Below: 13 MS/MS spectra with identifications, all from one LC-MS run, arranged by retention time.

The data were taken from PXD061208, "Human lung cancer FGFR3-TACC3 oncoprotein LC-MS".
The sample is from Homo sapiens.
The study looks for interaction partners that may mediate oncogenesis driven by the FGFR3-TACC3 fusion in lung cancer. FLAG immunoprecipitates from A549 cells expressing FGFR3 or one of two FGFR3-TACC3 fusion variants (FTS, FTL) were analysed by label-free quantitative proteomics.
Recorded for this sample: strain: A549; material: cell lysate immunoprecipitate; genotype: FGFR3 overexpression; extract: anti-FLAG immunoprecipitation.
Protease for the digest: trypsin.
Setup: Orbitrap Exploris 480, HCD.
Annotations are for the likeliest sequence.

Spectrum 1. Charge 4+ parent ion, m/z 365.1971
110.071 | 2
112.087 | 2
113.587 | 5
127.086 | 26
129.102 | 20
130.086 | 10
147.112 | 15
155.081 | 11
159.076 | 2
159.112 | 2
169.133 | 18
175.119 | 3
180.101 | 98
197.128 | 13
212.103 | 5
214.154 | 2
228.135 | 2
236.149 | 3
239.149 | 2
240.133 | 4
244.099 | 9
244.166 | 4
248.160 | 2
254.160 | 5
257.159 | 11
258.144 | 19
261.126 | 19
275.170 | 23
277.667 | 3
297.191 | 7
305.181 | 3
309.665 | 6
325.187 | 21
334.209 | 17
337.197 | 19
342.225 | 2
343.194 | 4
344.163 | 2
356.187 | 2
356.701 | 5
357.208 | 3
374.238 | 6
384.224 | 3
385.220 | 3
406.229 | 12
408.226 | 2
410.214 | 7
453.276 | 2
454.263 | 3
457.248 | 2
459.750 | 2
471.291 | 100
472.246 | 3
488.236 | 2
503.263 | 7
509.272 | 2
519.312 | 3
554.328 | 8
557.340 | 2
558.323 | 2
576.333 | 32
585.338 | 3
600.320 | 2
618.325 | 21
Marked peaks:
147.112: y1 +K
275.170: y2 +Q
197.128: b2 +VP
325.187: b3 +Q
453.276: b4 +K
554.328: b5 +T
277.667: b5++
334.209: b6++ +I
129.102: y1-H2O
130.086: y1-NH3
257.159: y2-H2O
258.144: y2-NH3
385.220: y3-H2O
169.133: a2
297.191: a3
343.194: TIQ internal
471.291: QKTI internal
Peptide matches: {"VPQKTIQEMQQK": 0.98}

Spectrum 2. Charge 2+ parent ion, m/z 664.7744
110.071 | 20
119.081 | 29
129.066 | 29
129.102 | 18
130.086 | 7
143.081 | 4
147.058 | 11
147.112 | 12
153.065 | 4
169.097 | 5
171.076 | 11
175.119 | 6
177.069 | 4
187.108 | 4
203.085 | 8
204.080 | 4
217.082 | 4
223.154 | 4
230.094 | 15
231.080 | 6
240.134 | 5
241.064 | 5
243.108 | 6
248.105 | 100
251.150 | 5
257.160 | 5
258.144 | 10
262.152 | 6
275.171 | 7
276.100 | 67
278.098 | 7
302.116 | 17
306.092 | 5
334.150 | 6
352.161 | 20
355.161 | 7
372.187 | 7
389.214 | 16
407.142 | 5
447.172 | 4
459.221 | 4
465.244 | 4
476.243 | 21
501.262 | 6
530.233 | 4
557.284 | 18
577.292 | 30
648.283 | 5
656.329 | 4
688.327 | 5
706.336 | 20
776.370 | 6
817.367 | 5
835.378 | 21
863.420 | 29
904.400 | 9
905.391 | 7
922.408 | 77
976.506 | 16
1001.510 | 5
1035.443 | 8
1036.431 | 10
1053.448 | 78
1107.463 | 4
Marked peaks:
147.112: y1 +K
275.171: y2 +Q
389.214: y3 +N
476.243: y4 +S
577.292: y5 +T
706.336: y6 +E
835.378: y7 +E
922.408: y8 +S
1053.448: y9 +M
276.100: b2 +TC[+71.0371]
407.142: b3 +M
129.102: y1-H2O
130.086: y1-NH3
257.160: y2-H2O
258.144: y2-NH3
372.187: y3-NH3
459.221: y4-NH3
688.327: y6-H2O
817.367: y7-H2O
904.400: y8-H2O
905.391: y8-NH3
1035.443: y9-H2O
1036.431: y9-NH3
248.105: a2
217.082: SE internal
243.108: NQ internal
278.098: C[+71.0371]M-CO internal
306.092: C[+71.0371]M internal
447.172: SEET internal
Peptide matches: {"TC[+71.0371]MSEETSNQK": 0.90}

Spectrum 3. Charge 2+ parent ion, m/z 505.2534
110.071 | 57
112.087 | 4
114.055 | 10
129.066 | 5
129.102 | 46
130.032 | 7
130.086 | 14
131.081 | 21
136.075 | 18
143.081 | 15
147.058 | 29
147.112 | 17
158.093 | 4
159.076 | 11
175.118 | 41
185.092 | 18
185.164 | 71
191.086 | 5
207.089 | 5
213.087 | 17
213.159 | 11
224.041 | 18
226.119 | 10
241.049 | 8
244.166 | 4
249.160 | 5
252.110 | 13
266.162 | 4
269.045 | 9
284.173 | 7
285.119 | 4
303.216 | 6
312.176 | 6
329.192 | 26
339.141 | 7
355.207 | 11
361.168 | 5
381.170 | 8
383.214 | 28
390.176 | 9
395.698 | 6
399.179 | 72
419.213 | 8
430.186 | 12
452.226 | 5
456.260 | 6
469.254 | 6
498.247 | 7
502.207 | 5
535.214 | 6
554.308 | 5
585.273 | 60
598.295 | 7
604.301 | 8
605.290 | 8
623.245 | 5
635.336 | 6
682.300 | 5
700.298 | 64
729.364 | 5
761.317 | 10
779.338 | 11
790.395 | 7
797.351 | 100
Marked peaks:
175.118: y1 +R
312.176: y2 +H
383.214: y3 +A
585.273: y5 +SD
700.298: y6 +D
797.351: y7 +P
399.179: y7++
213.159: b2 +VI
158.093: y1-NH3
779.338: y7-H2O
390.176: y7-H2O++
185.164: a2
185.092: PD-CO internal
213.087: PD internal
110.071: H immonium
112.087: R-NH3 immonium
Peptide matches: {"VIPDSDAHR": 0.99}

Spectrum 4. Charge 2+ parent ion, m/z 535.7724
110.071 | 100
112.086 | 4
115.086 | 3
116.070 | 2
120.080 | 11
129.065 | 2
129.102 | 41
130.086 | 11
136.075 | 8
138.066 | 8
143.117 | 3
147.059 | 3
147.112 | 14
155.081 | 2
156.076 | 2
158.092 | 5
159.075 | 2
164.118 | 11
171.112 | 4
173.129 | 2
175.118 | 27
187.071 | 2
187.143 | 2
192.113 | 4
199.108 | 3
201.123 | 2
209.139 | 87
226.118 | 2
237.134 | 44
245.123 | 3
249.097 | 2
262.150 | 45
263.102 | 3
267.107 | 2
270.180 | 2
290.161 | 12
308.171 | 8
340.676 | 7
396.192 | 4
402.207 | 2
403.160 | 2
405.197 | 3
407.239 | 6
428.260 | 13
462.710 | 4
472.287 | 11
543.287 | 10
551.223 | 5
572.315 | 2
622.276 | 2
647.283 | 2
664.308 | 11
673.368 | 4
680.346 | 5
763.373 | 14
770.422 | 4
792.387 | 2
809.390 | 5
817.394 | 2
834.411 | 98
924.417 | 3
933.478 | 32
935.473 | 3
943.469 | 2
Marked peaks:
175.118: y1 +R
262.150: y2 +S
551.223: y4 +C[+71.0371]D
664.308: y5 +I
763.373: y6 +V
834.411: y7 +A
933.478: y8 +V
237.134: b2 +HV
308.171: b3 +A
407.239: b4 +V
809.390: b7 +IC[+71.0371]D
405.197: b7++
158.092: y1-NH3
245.123: y2-NH3
267.107: y4-H2O++
647.283: y5-NH3
290.161: b3-H2O
396.192: b7-H2O++
209.139: a2
143.117: VA-CO internal
171.112: VA internal
270.180: VAV internal
403.160: IC[+71.0371]D internal
110.071: H immonium
112.086: R-NH3 immonium
Peptide matches: {"HVAVIC[+71.0371]DSR": 0.90}

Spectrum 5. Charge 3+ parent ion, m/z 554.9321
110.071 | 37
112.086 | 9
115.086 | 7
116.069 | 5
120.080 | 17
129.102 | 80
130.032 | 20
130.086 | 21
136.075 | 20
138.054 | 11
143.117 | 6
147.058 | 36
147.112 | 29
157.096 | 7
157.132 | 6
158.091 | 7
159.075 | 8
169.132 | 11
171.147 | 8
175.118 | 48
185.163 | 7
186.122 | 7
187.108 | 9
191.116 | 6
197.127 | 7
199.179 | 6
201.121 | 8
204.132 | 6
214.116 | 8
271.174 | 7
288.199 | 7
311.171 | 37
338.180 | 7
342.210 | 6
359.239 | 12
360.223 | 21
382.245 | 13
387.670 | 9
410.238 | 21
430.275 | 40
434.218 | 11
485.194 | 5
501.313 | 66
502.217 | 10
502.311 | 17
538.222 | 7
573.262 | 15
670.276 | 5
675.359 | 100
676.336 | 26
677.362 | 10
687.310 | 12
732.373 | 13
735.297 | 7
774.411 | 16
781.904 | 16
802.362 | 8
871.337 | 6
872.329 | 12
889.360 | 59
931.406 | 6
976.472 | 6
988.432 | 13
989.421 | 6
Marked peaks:
175.118: y1 +R
288.199: y2 +L
359.239: y3 +A
430.275: y4 +A
501.313: y5 +A
675.359: y6 +C[+71.0371]
338.180: y6++
774.411: y7 +V
976.472: y9 +SD
186.122: b2 +KG
502.217: b5 +DSN
573.262: b6 +A
687.310: b7 +N
387.670: b8++ +S
889.360: b9 +D
988.432: b10 +V
158.091: y1-NH3
271.174: y2-NH3
342.210: y3-NH3
485.194: b5-NH3
670.276: b7-NH3
871.337: b9-H2O
872.329: b9-NH3
214.116: AAA internal
112.086: R-NH3 immonium
Peptide matches: {"KGDSNANSDVC[+71.0371]AAALR": 0.90}

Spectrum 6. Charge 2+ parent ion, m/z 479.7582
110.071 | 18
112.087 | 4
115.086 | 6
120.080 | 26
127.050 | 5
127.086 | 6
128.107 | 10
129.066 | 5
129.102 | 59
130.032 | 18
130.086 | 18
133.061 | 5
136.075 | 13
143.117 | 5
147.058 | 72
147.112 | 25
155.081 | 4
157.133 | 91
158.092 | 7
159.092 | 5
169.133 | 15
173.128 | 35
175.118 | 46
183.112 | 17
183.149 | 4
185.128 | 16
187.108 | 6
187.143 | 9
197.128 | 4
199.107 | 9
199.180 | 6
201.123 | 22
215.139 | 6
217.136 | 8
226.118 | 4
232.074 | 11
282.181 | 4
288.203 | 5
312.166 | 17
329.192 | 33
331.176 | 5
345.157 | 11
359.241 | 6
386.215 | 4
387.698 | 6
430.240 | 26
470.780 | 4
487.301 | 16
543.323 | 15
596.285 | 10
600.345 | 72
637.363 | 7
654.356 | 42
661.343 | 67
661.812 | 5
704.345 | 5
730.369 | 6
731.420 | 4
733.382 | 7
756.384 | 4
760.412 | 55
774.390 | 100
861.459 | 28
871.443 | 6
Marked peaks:
175.118: y1 +R
329.192: y3 +PG
430.240: y4 +T
543.323: y5 +L
600.345: y6 +G
774.390: y7 +C[+71.0371]
387.698: y7++
185.128: b2 +AI
158.092: y1-NH3
312.166: y3-NH3
756.384: y7-H2O
157.133: a2
331.176: a3
345.157: IC[+71.0371]G internal
112.087: R-NH3 immonium
Peptide matches: {"AIC[+71.0371]GLTPGR": 0.90}

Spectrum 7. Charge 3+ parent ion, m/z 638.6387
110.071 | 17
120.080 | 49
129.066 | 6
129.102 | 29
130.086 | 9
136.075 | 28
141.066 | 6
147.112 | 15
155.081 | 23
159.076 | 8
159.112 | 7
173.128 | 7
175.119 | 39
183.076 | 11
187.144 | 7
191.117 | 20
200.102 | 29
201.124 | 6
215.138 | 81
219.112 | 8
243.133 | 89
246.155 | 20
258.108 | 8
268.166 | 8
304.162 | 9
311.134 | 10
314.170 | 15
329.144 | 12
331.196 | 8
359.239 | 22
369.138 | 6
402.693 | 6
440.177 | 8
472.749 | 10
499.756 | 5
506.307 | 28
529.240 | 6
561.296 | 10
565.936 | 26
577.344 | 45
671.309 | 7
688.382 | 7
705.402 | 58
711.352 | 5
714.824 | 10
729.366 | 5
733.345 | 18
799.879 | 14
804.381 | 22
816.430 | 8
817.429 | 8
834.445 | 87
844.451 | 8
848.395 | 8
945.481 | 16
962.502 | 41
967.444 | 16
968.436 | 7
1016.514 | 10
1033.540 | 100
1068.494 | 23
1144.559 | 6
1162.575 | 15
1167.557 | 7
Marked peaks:
175.119: y1 +R
304.162: y2 +E
561.296: y4 +KE
733.345: y6 +GD
804.381: y7 +A
402.693: y7++
967.444: y8 +Y
1068.494: y9 +T
1167.557: y10 +V
671.309: y11++ +C[+71.0371]
714.824: y12++ +S
799.879: y14++ +GL
848.395: y15++ +P
565.936: y15+++
219.112: b2 +FA
191.117: a2
268.166: PGL internal
529.240: PGLSC[+71.0371] internal
120.080: F immonium
136.075: Y immonium
Peptide matches: {"FAPGLSC[+71.0371]VTYAGDKEER": 0.90}
Another precursor seems to contribute: LEAQEQAFLAR [z=2] - b2 243.133, y2 246.155, b3 314.170, y3 359.239, y4 506.307, y5 577.344, y6 705.402, y7 834.445, y8 962.502, y9 1033.540, y10 1162.575

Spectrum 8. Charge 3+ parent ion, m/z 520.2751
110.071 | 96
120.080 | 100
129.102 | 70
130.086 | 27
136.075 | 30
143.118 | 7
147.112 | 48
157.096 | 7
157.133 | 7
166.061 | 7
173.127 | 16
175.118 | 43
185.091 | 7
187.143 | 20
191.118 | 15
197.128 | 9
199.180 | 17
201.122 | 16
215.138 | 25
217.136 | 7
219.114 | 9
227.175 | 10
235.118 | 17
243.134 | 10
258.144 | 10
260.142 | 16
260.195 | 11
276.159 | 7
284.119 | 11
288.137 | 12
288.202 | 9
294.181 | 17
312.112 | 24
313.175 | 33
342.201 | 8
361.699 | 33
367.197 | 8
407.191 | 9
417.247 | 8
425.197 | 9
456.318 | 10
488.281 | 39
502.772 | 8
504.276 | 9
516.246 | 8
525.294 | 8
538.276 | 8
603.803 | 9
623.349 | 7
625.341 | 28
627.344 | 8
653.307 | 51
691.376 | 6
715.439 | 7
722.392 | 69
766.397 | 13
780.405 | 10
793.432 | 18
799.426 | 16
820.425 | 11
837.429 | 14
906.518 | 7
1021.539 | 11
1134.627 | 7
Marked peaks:
175.118: y1 +R
417.247: y3 +IE
488.281: y4 +A
625.341: y5 +H
313.175: y5++
722.392: y6 +P
361.699: y6++
793.432: y7 +A
906.518: y8 +I
1021.539: y9 +D
1134.627: y10 +L
312.112: b2 +HC[+71.0371]
425.197: b3 +L
538.276: b4 +L
653.307: b5 +D
766.397: b6 +I
837.429: b7 +A
407.191: b3-H2O
284.119: a2
199.180: LL-CO internal
215.138: IE-CO internal
227.175: LL internal
235.118: PH internal
243.134: IE internal
260.142: C[+71.0371]L-CO internal
288.137: C[+71.0371]L internal
342.201: LLD internal
516.246: C[+71.0371]LLD internal
110.071: H immonium
Peptide matches: {"HC[+71.0371]LLDIAPHAIER": 0.90}

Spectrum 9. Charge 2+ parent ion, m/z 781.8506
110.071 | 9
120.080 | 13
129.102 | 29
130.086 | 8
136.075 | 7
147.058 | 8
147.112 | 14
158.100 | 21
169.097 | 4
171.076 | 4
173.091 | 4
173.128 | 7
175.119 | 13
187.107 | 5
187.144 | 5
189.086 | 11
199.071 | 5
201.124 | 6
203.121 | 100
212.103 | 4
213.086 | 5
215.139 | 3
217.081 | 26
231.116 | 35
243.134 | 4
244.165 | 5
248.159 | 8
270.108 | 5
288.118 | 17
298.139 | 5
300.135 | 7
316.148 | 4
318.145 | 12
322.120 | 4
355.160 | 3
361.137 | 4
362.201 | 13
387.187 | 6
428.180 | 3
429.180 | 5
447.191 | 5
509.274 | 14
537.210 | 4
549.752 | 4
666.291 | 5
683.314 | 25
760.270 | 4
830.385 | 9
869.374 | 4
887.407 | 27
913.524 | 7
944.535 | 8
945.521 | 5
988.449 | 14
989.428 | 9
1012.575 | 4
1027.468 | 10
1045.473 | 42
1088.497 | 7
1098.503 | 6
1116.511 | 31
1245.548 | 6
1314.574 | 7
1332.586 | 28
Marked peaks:
147.112: y1 +K
248.159: y2 +T
362.201: y3 +N
509.274: y4 +F
683.314: y5 +C[+71.0371]
830.385: y6 +F
887.407: y7 +G
988.449: y8 +T
1045.473: y9 +G
1116.511: y10 +A
1245.548: y11 +E
1332.586: y12 +S
231.116: b2 +MV
318.145: b3 +S
447.191: b4 +E
129.102: y1-H2O
130.086: y1-NH3
666.291: y5-NH3
1027.468: y9-H2O
1098.503: y10-H2O
549.752: y10-H2O++
1314.574: y12-H2O
300.135: b3-H2O
429.180: b4-H2O
203.121: a2
169.097: VS-H2O internal
187.107: VS internal
189.086: SE-CO internal
199.071: SE-H2O internal
217.081: SE internal
270.108: SEA-H2O internal
288.118: SEA internal
298.139: VSE-H2O internal
316.148: VSE internal
322.120: FC[+71.0371] internal
387.187: VSEA internal
537.210: C[+71.0371]FNT internal
120.080: F immonium
Peptide matches: {"MVSEAGTGFC[+71.0371]FNTK": 0.90}

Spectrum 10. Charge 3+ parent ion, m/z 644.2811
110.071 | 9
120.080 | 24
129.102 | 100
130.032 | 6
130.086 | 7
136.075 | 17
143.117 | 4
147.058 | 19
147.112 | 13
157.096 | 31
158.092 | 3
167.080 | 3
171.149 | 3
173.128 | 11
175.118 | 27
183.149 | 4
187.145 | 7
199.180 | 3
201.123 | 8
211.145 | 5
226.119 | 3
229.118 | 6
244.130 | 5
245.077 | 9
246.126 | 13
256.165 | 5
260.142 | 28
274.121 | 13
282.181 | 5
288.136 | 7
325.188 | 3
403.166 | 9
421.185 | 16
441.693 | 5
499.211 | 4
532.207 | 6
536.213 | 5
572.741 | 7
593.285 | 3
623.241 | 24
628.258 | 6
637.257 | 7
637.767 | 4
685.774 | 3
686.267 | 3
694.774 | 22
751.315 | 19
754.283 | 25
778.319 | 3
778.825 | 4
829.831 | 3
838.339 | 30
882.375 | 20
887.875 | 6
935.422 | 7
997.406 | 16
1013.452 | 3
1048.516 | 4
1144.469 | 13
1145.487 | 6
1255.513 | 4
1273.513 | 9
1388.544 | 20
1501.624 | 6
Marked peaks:
175.118: y1 +R
421.185: y3 +MD
536.213: y4 +D
623.241: y5 +S
754.283: y6 +M
882.375: y7 +K
441.693: y7++
997.406: y8 +D
1144.469: y9 +F
572.741: y9++
1273.513: y10 +E
637.257: y10++
1388.544: y11 +D
694.774: y11++
1501.624: y12 +I
751.315: y12++
838.339: y13++ +C[+71.0371]
887.875: y14++ +V
157.096: b2 +GV
256.165: b3 +V
158.092: y1-NH3
1255.513: y10-H2O
628.258: y10-H2O++
685.774: y11-H2O++
686.267: y11-NH3++
829.831: y13-NH3++
129.102: a2
201.123: ID-CO internal
229.118: ID internal
244.130: DK internal
245.077: DE internal
246.126: VC[+71.0371]-CO internal
260.142: KM internal
274.121: VC[+71.0371] internal
288.136: C[+71.0371]I internal
403.166: C[+71.0371]ID internal
532.207: C[+71.0371]IDE internal
120.080: F immonium
Peptide matches: {"GVVC[+71.0371]IDEFDKMSDMDR": 0.90}

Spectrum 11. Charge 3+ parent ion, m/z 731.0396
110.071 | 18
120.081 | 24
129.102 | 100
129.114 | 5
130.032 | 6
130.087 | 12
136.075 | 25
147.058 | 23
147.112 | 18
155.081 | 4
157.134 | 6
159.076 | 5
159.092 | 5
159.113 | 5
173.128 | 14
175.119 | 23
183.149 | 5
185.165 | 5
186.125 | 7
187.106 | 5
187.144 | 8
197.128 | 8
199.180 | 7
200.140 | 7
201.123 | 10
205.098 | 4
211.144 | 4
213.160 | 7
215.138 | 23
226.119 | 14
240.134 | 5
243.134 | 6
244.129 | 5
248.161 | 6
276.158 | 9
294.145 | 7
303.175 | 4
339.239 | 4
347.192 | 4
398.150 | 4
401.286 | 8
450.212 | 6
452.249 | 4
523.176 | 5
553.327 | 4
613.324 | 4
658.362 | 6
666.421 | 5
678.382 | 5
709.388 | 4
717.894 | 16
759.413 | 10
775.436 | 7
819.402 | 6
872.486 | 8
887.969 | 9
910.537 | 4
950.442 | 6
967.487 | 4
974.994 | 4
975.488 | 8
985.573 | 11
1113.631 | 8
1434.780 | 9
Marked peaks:
175.119: y1 +R
303.175: y2 +Q
658.362: y5 +NQL
759.413: y6 +T
872.486: y7 +L
985.573: y8 +L
1113.631: y9 +Q
1434.780: y12 +PSH
717.894: y12++
887.969: y15++ +GPW
974.994: y16++ +C[+71.0371]
243.134: b2 +EL
709.388: y12-NH3++
215.138: a2
450.212: PSHQ internal
110.071: H immonium
129.114: R immonium
159.092: W immonium
975.488: y16++ M+1
Peptide matches: {"ELC[+71.0371]GPWPSHQLLTNQLQR": 0.90}

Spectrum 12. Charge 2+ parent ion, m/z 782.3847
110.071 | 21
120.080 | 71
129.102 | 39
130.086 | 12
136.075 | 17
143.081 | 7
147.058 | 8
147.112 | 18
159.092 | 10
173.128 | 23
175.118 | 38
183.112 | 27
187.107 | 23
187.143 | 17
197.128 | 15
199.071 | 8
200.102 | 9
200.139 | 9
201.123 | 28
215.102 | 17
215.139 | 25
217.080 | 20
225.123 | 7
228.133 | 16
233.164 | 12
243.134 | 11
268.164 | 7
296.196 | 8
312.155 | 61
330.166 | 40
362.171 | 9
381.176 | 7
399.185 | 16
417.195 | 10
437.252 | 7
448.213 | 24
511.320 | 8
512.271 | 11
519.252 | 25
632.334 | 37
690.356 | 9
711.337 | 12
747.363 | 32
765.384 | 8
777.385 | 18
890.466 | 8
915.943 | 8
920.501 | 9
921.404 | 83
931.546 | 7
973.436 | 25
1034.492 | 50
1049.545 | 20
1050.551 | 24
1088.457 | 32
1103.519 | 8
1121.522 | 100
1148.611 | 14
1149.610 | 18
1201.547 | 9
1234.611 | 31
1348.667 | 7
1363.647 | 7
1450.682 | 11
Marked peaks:
175.118: y1 +R
448.213: y4 +GSE
519.252: y5 +A
632.334: y6 +L
747.363: y7 +D
921.404: y8 +C[+71.0371]
1034.492: y9 +L
1121.522: y10 +S
1234.611: y11 +L
1363.647: y12 +E
1450.682: y13 +S
201.123: b2 +IS
330.166: b3 +E
1103.519: y10-H2O
183.112: b2-H2O
312.155: b3-H2O
512.271: b5-H2O
173.128: a2
199.071: SE-H2O internal
215.139: EL-CO internal
217.080: SE internal
225.123: EL-H2O internal
243.134: EL internal
417.195: SELS internal
Peptide matches: {"ISELSLC[+71.0371]DLAGSER": 0.90}

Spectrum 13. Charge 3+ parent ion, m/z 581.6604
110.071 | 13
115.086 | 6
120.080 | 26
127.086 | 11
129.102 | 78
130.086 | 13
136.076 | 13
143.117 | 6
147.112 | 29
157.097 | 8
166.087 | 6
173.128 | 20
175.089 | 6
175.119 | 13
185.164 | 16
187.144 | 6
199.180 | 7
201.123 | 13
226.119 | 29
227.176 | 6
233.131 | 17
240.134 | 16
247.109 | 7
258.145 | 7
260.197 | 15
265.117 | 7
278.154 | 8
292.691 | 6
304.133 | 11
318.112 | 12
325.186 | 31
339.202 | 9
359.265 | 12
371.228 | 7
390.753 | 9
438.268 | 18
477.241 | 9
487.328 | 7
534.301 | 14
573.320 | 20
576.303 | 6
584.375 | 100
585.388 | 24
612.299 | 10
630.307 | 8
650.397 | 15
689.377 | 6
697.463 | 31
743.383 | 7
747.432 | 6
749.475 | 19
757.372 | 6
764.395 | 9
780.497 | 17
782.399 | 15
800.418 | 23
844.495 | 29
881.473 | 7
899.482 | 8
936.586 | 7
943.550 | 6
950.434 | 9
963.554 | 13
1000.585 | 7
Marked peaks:
147.112: y1 +K
260.197: y2 +L
359.265: y3 +V
487.328: y4 +Q
584.375: y5 +P
292.691: y5++
697.463: y6 +L
844.495: y7 +M[Oxidation]
1000.585: y9 +GV
258.145: b2 +EK
371.228: b3 +L
630.307: b6 +SDG
800.418: b8 +IG
899.482: b9 +V
129.102: y1-H2O
130.086: y1-NH3
780.497: y7-CH4SO
936.586: y9-CH4SO
240.134: b2-H2O
612.299: b6-H2O
782.399: b8-H2O
881.473: b9-H2O
304.133: GVM[Oxidation] internal
325.186: PQV internal
339.202: LPQ internal
438.268: LPQV internal
Peptide matches: {"EKLSDGIGVM[Oxidation]LPQVLK": 0.99}